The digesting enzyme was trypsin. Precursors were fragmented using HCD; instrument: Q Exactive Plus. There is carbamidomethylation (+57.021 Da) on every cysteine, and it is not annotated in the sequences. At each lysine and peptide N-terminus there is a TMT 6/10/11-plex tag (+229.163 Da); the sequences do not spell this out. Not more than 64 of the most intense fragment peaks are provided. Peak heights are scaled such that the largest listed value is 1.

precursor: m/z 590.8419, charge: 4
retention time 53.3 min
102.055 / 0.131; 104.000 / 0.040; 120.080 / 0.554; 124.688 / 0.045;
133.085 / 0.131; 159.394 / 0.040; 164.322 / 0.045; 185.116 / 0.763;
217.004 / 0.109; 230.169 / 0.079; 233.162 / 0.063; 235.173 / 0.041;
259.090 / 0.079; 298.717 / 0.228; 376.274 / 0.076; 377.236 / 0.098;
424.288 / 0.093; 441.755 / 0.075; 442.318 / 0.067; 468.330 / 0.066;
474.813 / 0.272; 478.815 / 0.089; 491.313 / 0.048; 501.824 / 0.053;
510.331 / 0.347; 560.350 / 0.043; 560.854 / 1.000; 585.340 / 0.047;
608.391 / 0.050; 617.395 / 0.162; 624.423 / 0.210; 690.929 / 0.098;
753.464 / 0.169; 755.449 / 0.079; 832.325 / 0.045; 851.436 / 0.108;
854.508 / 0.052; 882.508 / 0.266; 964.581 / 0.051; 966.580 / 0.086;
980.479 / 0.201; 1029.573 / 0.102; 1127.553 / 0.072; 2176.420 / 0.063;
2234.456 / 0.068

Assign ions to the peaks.
immonium E at 102.06 | immonium F at 120.08 | intact tag at 230.17 | internal-EE at 259.09 | y1 at 376.27 | y3++ at 424.29 | b2 at 442.32 | y4++ at 474.81 | y5++ at 510.33 | y6++ at 560.85 | y7-H2O++ at 608.39 | y7++ at 617.40 | b4-H3PO4 at 624.42 | y8++ at 690.93 | b5-H3PO4 at 753.46 | y9++ at 755.45 | b5 at 851.44 | b6-H3PO4 at 882.51 | b6 at 980.48 | b7-H3PO4 at 1029.57 | b7 at 1127.55

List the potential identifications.
#1 LVS[Phospho]LEEFITATNKK (99%)

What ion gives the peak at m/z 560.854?
The peak at m/z 560.854 belongs to y6++, i.e. the last 6 residues (TATNKK), charge 2+.